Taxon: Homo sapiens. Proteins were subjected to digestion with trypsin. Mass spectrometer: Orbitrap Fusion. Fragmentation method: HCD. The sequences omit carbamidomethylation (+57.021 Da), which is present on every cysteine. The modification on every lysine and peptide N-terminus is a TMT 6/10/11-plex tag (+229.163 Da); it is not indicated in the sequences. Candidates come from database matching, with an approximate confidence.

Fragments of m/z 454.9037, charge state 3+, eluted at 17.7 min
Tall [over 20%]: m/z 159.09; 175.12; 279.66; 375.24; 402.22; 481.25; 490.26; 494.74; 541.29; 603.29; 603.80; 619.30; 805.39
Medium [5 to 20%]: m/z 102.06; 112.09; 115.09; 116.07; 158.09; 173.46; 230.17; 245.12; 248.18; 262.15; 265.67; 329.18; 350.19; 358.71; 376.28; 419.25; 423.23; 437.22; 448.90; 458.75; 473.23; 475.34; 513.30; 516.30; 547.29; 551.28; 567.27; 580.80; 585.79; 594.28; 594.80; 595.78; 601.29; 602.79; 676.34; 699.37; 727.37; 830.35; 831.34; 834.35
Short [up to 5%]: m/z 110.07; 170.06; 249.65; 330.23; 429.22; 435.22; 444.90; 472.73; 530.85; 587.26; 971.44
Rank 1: GDRWEDLSR - almost certain
PTMs: only the fixed ones
Intensity explained: 64%
Protein: Translation initiation factor eIF2B subunit gamma (EIF2B3, Q9NR50)
Protein positions: 287-295
Protein's organism: Homo sapiens
Stretches of unproven order: G1-D2
Interpreted peaks: 175.12 is y1 +R, 262.15 is y2 +S, 375.24 is y3 +L, 490.26 is y4 +D, 619.30 is y5 +E, 805.39 is y6 +W, 481.25 is y7++ +R, 402.22 is b2 +GD, 279.66 is b3++ +R, 437.22 is b5++ +WE, 494.74 is b6++ +D, 551.28 is b7++ +L, 594.80 is b8++ +S, 158.09 is y1-NH3, 245.12 is y2-NH3, 473.23 is y4-NH3, 601.29 is y5-H2O, 472.73 is y7-NH3++, 541.29 is b3-NH3, 727.37 is b4-NH3, 971.44 is b6-NH3, 585.79 is b8-H2O++, 448.90 is prec-H2O+++, 587.26 is int(DRWE), 102.06 is Imm-E, 112.09 is Imm-R-NH3, 159.09 is Imm-W, 230.17 is whole tag